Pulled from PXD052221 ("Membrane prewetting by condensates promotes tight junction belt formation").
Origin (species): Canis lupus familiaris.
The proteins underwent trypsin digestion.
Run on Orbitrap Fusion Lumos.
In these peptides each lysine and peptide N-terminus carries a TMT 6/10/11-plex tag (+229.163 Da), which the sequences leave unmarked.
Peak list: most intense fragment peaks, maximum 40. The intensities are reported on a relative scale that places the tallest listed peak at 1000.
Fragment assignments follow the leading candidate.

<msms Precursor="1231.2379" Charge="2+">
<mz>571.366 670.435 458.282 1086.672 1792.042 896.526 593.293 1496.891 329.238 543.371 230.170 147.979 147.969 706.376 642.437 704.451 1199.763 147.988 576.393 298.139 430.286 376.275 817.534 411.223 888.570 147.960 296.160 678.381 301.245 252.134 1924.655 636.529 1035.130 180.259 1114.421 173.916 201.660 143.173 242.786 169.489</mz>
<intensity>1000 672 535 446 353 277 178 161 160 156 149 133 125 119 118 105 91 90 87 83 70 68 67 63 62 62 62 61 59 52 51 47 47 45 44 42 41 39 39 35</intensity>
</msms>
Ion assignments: [(376.28, "y1"), (576.39, "y3"), (704.45, "y4"), (817.53, "y5"), (888.57, "y6"), (1086.67, "y8"), (1199.76, "y9"), (1496.89, "y12"), (1792.04, "y15"), (896.53, "y15++"), (329.24, "b1"), (458.28, "b2"), (571.37, "b3"), (670.44, "b4"), (301.25, "a1"), (430.29, "a2"), (543.37, "a3"), (642.44, "a4"), (296.16, "int. PPT"), (298.14, "int. PAE"), (411.22, "int. PAEI"), (593.29, "int. PPTPAE"), (230.17, "cleaved tag")]
Shortlist:
1) VELVPPTPAEIPTAIQSLK | 0.99
Mods: only the fixed ones
Calculated mass: 2460.4609 Da
Precursor error: +0.1 ppm
Intensity explained: 82%
Backbone bonds with an ion: 12 of 18
Order not fixed by the main ion series: P5-T7, P8-E10, P12-T13, S17-L18